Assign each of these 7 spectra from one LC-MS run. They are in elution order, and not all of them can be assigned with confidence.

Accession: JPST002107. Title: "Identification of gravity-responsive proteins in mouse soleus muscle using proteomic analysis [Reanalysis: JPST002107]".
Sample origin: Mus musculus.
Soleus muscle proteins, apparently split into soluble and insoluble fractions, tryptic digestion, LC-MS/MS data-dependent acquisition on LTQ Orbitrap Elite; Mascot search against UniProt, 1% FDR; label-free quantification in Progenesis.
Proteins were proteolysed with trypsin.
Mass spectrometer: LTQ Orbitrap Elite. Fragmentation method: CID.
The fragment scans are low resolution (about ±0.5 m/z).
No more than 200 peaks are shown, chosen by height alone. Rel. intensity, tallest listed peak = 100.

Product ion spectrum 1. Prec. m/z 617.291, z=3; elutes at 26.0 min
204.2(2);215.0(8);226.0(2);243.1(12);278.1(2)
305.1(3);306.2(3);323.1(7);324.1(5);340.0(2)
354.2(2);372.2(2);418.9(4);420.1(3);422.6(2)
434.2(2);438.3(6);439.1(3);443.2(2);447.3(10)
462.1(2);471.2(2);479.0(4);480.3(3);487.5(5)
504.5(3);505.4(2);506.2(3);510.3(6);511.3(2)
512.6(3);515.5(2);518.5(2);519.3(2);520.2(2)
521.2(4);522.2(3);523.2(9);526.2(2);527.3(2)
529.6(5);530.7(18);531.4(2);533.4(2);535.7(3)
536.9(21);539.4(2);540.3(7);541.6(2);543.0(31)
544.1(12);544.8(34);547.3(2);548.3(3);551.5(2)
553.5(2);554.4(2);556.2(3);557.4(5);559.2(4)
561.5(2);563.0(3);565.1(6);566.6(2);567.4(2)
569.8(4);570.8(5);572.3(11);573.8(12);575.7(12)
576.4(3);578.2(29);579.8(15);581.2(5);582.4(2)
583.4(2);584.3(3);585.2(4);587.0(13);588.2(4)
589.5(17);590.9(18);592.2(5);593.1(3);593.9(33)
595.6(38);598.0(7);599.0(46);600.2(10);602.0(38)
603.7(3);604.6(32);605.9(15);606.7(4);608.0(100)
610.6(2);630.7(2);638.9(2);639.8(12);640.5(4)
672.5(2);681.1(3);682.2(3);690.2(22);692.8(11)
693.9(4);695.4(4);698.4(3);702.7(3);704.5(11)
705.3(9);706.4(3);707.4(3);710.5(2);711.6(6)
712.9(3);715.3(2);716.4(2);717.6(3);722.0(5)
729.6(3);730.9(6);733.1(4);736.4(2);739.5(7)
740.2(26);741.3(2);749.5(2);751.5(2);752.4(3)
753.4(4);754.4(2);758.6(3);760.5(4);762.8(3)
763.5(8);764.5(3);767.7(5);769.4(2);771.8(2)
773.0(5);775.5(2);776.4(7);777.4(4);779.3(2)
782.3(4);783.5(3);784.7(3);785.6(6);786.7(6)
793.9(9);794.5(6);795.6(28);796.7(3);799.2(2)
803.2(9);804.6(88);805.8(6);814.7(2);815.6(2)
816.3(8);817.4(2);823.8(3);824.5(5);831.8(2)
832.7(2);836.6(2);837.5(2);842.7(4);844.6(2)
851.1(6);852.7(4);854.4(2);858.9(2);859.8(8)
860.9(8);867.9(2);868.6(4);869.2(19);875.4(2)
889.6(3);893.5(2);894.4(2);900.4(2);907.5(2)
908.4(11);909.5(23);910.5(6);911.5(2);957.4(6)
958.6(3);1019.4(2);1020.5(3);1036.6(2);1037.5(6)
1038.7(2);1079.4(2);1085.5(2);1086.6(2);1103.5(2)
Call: not identified

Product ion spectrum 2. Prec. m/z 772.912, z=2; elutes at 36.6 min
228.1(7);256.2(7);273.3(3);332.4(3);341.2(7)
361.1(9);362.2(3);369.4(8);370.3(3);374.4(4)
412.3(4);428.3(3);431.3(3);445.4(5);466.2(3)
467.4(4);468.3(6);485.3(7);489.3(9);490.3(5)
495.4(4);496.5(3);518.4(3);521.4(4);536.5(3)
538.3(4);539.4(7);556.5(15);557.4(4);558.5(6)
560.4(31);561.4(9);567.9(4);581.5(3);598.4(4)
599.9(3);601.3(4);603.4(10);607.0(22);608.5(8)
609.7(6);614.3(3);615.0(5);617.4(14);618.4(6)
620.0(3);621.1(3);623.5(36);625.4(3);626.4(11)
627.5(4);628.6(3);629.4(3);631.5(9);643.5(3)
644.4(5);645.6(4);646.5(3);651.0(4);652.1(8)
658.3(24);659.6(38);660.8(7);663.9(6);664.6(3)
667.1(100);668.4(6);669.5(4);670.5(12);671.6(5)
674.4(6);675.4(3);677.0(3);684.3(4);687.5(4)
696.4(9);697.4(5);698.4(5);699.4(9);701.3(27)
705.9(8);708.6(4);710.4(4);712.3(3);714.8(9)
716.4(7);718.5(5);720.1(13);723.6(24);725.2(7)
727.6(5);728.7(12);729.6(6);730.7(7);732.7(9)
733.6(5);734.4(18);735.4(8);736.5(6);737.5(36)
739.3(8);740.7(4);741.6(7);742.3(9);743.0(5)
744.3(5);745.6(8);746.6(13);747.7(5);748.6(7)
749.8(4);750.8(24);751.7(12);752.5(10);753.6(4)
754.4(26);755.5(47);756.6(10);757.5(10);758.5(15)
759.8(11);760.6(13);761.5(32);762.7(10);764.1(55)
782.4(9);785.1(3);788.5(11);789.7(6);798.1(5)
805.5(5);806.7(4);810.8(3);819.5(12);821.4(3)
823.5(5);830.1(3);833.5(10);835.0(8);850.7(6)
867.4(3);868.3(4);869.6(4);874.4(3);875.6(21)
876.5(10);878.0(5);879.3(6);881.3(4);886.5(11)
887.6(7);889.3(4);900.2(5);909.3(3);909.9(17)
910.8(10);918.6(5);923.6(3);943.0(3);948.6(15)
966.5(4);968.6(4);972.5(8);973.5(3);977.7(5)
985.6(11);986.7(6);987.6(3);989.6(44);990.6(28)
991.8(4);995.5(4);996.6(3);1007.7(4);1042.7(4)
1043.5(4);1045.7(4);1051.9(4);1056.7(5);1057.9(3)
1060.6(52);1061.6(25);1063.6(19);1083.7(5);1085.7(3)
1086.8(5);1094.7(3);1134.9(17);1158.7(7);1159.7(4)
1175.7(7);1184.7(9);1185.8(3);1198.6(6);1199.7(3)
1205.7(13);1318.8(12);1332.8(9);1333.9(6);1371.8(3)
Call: VLSK(+57.02)ANSEVAQWR (good, 90%)
PTMs: carbamidomethylation on K4
Matched peaks:
| m/z | ion |
|---|---|
| 467.4 | b4-H2O |
| 489.3 | y3 |
| 539.4 | b5-NH3 |
| 556.5 | b5 |
| 557.4 | b5 13C |
| 560.4 | y4 |
| 561.4 | y4 13C |
| 623.5 | y10++ |
| 659.6 | y5 |
| 660.8 | y5 13C |
| 667.1 | y11++ |
| 670.5 | b6 |
| 671.6 | b6 13C |
| 723.6 | y12++ |
| 764.1 | p-H2O++ |
| 788.5 | y6 |
| 789.7 | y6 13C |
| 875.6 | y7 |
| 876.5 | y7 13C |
| 886.5 | b8 |
| 887.6 | b8 13C |
| 968.6 | b9-NH3 |
| 985.6 | b9 |
| 986.7 | b9 13C |
| 989.6 | y8 |
| 990.6 | y8 13C |
| 1042.7 | y9-H2O |
| 1056.7 | b10 |
| 1057.9 | b10 13C |
| 1060.6 | y9 |
| 1061.6 | y9 13C |
| 1184.7 | b11 |
| 1185.8 | b11 13C |
| 1332.8 | y11 |
| 1333.9 | y11 13C |

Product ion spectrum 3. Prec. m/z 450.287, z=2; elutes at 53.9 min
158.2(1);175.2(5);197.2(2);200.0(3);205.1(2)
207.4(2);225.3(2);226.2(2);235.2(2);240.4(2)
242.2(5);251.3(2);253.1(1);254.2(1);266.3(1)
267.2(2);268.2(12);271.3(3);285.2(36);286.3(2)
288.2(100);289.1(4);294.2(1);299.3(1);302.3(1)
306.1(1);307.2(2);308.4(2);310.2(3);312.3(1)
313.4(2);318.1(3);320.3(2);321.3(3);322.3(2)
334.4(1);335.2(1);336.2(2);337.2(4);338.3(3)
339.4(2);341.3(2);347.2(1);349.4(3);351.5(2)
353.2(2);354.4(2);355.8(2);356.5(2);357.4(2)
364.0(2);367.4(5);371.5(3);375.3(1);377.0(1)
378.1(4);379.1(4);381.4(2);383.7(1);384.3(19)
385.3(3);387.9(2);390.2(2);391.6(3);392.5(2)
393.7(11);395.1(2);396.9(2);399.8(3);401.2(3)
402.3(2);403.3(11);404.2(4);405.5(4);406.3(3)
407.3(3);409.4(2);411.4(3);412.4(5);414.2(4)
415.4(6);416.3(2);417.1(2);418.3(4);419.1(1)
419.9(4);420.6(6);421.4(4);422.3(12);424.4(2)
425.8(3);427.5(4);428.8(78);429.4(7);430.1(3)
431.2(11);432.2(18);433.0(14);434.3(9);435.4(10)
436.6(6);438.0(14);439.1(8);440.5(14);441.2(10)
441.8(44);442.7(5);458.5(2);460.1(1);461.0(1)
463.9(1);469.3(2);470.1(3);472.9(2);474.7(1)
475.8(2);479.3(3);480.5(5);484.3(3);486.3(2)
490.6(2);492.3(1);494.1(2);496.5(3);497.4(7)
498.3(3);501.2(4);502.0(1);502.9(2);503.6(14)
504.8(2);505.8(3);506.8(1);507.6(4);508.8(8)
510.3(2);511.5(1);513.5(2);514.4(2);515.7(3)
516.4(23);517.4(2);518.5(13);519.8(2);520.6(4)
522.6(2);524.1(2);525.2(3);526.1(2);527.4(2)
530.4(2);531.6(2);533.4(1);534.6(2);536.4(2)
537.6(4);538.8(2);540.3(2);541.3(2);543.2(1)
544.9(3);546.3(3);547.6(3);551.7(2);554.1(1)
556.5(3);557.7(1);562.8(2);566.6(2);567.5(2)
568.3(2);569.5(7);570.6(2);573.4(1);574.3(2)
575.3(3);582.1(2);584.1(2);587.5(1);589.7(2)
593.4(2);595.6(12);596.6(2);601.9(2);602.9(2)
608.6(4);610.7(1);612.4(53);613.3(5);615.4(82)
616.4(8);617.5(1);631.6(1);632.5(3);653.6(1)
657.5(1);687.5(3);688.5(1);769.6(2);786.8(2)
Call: LK(+43.01)VLDLR (good, 90%)
PTMs: carbamylation on K2
Matched peaks:
| m/z | ion |
|---|---|
| 175.2 | y1 |
| 267.2 | b2-H2O |
| 268.2 | b2-NH3 |
| 285.2 | b2 |
| 288.2 | y2 |
| 367.4 | b3-NH3 |
| 384.3 | b3 |
| 393.7 | y6++ |
| 403.3 | y3 |
| 404.2 | y3 13C |
| 441.2 | p-H2O++ |
| 479.3 | b4-H2O |
| 497.4 | b4 |
| 516.4 | y4 |
| 517.4 | y4 13C |
| 612.4 | b5 |
| 613.3 | b5 13C |
| 615.4 | y5 |
| 616.4 | y5 13C |

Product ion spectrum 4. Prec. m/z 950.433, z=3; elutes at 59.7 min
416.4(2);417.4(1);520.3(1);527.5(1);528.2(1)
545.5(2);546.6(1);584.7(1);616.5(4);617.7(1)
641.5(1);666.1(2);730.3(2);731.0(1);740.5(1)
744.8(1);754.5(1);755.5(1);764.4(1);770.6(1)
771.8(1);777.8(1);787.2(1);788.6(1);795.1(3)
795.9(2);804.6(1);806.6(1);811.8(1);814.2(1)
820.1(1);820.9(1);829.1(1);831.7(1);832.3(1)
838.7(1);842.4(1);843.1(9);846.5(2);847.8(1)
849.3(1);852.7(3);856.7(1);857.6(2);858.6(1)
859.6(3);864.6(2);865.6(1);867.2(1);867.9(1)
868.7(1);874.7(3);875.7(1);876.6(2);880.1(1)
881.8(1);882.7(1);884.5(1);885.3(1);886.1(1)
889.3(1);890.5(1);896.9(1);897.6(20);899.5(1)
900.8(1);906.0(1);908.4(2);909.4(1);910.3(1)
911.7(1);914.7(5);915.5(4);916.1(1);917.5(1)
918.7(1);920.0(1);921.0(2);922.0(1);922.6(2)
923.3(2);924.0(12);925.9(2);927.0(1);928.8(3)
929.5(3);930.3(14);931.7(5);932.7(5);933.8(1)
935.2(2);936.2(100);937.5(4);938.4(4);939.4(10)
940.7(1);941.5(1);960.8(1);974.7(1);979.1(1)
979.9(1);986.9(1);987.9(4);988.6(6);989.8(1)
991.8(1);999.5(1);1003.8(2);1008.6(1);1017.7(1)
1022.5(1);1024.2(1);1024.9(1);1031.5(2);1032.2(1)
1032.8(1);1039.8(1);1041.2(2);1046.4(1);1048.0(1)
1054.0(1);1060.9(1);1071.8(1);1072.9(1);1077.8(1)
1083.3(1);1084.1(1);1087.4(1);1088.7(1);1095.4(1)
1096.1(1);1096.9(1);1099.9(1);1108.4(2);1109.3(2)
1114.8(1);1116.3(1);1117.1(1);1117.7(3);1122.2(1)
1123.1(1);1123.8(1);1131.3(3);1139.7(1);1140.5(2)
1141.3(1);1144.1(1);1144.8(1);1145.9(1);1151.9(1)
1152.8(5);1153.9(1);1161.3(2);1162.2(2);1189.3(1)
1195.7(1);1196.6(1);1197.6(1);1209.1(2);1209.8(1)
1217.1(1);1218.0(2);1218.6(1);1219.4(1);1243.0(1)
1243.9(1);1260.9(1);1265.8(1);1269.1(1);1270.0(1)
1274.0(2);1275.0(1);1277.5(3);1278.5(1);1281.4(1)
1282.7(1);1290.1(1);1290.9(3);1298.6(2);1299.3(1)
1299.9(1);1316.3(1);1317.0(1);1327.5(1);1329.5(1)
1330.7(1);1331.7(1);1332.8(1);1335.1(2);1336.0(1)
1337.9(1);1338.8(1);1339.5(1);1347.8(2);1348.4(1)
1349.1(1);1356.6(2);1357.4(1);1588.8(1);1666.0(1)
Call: HDC(+57.02)DLLREQYEEEMEAK(+57.02)AELQR (tentative, 40%) / HDC(+57.02)DLLREQYEEEM(+57.02)EAKAELQR (speculative, 15%) / HDC(+57.02)DLLREQYEEEME(+57.02)AKAELQR (speculative, 10%)
Matched peaks (first sequence):
| m/z | ion |
|---|---|
| 730.3 | b11++ |
| 795.1 | b12++ |
| 859.6 | b13++ |
| 1117.7 | b17++ |

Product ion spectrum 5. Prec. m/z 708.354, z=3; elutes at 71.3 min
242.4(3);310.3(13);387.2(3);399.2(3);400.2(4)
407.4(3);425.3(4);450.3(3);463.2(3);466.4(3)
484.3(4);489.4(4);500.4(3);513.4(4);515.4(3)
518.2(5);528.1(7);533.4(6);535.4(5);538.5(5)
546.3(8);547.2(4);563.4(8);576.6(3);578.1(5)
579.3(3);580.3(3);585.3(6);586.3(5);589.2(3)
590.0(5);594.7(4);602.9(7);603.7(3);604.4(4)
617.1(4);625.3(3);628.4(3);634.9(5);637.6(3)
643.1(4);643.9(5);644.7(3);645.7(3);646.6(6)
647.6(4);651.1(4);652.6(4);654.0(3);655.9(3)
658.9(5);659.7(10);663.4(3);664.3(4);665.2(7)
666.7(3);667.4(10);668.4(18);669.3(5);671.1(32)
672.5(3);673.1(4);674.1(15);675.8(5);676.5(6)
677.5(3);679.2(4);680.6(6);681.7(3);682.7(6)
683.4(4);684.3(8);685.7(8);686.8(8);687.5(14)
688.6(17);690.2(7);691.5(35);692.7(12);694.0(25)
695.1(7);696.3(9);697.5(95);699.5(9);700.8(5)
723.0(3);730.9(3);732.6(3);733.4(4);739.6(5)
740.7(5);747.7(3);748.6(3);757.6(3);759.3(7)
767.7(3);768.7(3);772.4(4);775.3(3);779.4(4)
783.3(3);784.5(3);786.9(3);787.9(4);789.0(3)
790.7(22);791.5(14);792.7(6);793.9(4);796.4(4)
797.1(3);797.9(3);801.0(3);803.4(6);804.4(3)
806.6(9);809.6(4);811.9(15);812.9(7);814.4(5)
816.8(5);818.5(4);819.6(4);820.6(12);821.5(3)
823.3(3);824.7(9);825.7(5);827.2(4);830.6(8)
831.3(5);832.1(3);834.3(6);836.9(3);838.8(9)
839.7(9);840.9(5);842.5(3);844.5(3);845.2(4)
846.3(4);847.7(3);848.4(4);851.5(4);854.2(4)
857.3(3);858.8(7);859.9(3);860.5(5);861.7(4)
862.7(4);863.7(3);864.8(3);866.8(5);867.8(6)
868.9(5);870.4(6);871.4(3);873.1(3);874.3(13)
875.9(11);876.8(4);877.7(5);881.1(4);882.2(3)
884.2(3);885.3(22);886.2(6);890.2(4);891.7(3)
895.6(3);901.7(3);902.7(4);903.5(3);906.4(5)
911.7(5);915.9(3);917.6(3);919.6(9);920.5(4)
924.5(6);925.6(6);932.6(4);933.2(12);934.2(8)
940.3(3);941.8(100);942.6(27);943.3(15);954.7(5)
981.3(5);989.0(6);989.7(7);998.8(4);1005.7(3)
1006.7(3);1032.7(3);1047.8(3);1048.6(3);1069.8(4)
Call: no reliable match

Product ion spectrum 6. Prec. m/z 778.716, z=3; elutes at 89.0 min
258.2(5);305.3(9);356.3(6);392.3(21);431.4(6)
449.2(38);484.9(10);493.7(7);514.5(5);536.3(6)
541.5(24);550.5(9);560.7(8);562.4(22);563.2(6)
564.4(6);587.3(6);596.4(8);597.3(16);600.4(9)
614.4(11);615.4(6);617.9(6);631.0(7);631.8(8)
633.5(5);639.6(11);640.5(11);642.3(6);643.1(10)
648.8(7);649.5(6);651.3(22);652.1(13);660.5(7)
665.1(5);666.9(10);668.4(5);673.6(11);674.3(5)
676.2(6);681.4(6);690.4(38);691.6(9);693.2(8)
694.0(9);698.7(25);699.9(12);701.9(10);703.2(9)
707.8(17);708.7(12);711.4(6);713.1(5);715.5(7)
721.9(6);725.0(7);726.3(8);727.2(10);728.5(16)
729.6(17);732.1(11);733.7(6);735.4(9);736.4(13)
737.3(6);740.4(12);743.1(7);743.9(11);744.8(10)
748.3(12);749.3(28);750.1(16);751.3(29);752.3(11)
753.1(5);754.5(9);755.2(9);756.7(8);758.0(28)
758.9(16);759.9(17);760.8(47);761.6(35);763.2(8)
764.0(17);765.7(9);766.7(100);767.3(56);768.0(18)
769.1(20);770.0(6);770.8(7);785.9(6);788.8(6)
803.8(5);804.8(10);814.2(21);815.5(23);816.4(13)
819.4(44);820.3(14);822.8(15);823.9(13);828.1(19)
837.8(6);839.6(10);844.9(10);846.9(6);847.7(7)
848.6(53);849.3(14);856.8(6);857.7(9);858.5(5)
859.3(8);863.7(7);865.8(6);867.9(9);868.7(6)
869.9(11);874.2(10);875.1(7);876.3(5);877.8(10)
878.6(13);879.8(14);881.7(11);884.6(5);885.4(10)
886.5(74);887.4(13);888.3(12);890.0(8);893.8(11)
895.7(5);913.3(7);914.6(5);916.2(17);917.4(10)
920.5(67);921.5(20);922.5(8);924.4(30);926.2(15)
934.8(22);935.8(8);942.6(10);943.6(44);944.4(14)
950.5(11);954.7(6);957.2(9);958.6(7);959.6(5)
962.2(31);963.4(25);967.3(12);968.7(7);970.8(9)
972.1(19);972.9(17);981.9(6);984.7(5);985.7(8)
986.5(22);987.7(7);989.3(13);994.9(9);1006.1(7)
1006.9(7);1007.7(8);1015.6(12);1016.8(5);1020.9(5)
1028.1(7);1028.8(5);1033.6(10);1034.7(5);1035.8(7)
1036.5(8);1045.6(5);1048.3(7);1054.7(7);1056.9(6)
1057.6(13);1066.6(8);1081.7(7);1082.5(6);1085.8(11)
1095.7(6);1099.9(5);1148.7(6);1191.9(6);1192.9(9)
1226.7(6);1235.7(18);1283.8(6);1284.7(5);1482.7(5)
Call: EN(+0.98)KNLQEEISDLTEQLGSTGK (tentative, 50%) / ENKN(+0.98)LQEEISDLTEQLGSTGK (tentative, 45%)
Taxon: Mus musculus
Matched peaks (first sequence):
| m/z | ion |
|---|---|
| 305.3 | y3 |
| 392.3 | y4 |
| 449.2 | y5 |
| 550.5 | b9++ |
| 562.4 | y6 |
| 563.2 | y6 13C |
| 600.4 | b5 |
| 651.3 | b11++ |
| 690.4 | y7 |
| 707.8 | b12++ |
| 711.4 | b6-NH3 |
| 819.4 | y8 |
| 820.3 | y8 13C |
| 867.9 | y16++ |
| 920.5 | y9 |
| 921.5 | y9 13C |
| 924.4 | y17++ |
| 943.6 | b16++ |
| 972.1 | b17++ |
| 986.5 | b8 |
| 987.7 | b8 13C |
| 1015.6 | b18++ or y10-H2O |
| 1033.6 | y10 |
| 1034.7 | y10 13C |
| 1045.6 | y19++ |
| 1148.7 | y11 |
| 1235.7 | y12 |

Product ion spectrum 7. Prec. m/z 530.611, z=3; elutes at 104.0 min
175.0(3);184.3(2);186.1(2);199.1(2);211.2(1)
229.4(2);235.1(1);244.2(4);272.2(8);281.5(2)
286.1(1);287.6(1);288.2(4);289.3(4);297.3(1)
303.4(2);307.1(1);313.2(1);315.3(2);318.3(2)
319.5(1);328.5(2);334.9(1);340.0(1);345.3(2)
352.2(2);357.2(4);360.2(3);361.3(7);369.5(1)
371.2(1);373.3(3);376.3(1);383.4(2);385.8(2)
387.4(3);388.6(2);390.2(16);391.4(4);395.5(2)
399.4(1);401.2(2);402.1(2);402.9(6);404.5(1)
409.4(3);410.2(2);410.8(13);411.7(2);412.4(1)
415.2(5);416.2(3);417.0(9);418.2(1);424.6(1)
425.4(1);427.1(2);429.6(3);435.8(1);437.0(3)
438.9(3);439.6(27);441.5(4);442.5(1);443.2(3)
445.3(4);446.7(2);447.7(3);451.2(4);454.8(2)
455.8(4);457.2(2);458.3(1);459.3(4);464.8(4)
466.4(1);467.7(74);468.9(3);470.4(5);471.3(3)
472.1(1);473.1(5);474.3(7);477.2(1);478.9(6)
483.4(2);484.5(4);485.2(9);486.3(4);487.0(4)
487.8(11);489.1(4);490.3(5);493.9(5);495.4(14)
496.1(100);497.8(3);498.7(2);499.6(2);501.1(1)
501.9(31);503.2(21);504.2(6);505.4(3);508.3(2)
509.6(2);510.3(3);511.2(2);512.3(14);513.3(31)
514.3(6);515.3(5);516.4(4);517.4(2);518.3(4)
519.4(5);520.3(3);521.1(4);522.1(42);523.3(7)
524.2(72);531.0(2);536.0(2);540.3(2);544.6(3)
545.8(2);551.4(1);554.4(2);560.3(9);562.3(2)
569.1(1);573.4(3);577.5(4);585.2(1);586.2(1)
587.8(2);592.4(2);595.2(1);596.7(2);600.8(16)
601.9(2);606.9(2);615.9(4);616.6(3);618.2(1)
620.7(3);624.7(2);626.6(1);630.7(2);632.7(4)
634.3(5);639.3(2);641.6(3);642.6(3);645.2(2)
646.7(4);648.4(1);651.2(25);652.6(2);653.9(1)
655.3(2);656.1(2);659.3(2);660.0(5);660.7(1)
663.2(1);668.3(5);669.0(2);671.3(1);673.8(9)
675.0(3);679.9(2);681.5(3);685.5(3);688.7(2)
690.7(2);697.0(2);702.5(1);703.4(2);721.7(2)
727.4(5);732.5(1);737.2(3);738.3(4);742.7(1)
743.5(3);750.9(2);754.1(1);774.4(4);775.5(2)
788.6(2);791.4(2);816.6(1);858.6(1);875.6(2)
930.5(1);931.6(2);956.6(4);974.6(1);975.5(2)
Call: (+57.02)-DVMLEELSLLTNR (speculative, 30%) / D(+57.02)VMLEELSLLTNR (speculative, 25%) / DVM(+57.02)LEELSLLTNR (speculative, 10%) / DVMLE(+57.02)ELSLLTNR (speculative, 5%)
Matched peaks (first sequence):
| m/z | ion |
|---|---|
| 390.2 | y3 |
| 485.2 | y4-H2O |
| 487.8 | b8++ |
| 503.2 | y4 |
| 504.2 | y4 13C |
| 600.8 | b10++ |
| 651.2 | b11++ or y11-H2O++ |
| 703.4 | y6 |